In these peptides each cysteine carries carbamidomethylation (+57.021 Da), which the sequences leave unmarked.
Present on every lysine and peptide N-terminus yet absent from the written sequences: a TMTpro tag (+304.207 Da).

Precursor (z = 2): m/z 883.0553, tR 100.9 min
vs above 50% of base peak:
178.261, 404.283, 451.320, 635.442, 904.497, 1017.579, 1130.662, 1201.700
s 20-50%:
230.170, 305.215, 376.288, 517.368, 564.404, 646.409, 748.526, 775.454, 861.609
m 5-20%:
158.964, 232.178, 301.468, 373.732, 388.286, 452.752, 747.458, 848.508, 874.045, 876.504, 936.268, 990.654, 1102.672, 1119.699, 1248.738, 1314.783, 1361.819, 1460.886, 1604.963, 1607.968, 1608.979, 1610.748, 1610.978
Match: VLEEELLALK (0.99)
Modified residues: only the fixed ones
Formula: C69[13C]14H143N13[15N]4O23
Theoretical neutral mass: 1764.0894 Da
Matched intensity: 75%
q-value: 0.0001
Taxon: Mus musculus
Residues the ladder does not order: none
Peak identities: intact tag = 305.215, a1 = 376.288, b1 = 404.283, y1 = 451.320, b2 = 517.368, y2 = 564.404, y3 = 635.442, b3 = 646.409, a4 = 747.458, y4 = 748.526, b4 = 775.454, y5 = 861.609, precursor-H2O 2+ = 874.045, a5 = 876.504, b5 = 904.497, y6 = 990.654, b6 = 1017.579, y7-NH3 = 1102.672, y7 = 1119.699, b7 = 1130.662, b8 = 1201.700, y8 = 1248.738, b9 = 1314.783, y9 = 1361.819

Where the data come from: The material is from Mus musculus. The peptides result from digestion with trypsin. Instrument: Orbitrap Fusion Lumos (fragmentation by HCD).